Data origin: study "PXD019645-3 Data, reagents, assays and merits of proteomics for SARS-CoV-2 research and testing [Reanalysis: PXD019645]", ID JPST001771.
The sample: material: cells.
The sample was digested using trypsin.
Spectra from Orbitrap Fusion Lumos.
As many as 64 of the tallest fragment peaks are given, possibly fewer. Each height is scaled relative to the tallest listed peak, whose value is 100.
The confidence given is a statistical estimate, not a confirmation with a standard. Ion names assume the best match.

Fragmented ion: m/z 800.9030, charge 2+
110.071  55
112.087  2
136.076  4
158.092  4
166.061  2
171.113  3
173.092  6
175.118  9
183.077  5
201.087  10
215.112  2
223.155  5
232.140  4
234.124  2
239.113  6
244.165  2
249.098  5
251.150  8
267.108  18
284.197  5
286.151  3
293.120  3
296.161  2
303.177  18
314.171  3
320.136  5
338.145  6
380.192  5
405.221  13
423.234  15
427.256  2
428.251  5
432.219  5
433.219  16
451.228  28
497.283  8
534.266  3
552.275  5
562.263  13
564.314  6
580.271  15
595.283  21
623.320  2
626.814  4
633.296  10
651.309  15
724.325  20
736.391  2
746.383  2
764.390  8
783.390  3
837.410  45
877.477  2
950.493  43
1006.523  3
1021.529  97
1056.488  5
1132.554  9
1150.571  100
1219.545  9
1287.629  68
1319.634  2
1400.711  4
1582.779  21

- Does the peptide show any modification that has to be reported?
  No.

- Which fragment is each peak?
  {"immonium H": 110.071, "immonium R-NH3": 112.087, "immonium Y": 136.076, "y1-NH3+": 158.092, "a2+": 173.092, "y1+": 175.118, "b2-H2O+": 183.077, "b2+": 201.087, "y2-NH3+": 215.112, "internal LH-CO": 223.155, "y2+": 232.140, "internal HE-CO": 239.113, "internal HE-H2O": 249.098, "internal LH": 251.150, "internal HE": 267.108, "y3-NH3+": 286.151, "b3-H2O+": 296.161, "y3+": 303.177, "b3+": 314.171, "internal HEA-H2O": 320.136, "internal HEA": 338.145, "internal LHE": 380.192, "a4+": 423.234, "internal EALL": 427.256, "y4+": 432.219, "b4-H2O+": 433.219, "b4+": 451.228, "a5+": 552.275, "b5-H2O+": 562.263, "b5+": 580.271, "y5+": 595.283, "b6-H2O+": 633.296, "b6+": 651.309, "y6+": 724.325, "b7-H2O+": 746.383, "b7+": 764.390, "y7+": 837.410, "b8+": 877.477, "y8+": 950.493, "b9+": 1006.523, "y9+": 1021.529, "y10-H2O+": 1132.554, "y10+": 1150.571, "y11+": 1287.629, "y12+": 1400.711}

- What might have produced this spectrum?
  EALHEALLEYEAGR, 99%

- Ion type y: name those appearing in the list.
  y1, y2, y3, y4, y5, y6, y7, y8, y9, y10, y11 and y12.

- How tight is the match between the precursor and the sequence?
  Compared with the calculated m/z (800.9019), the error amounts to +1.3 ppm.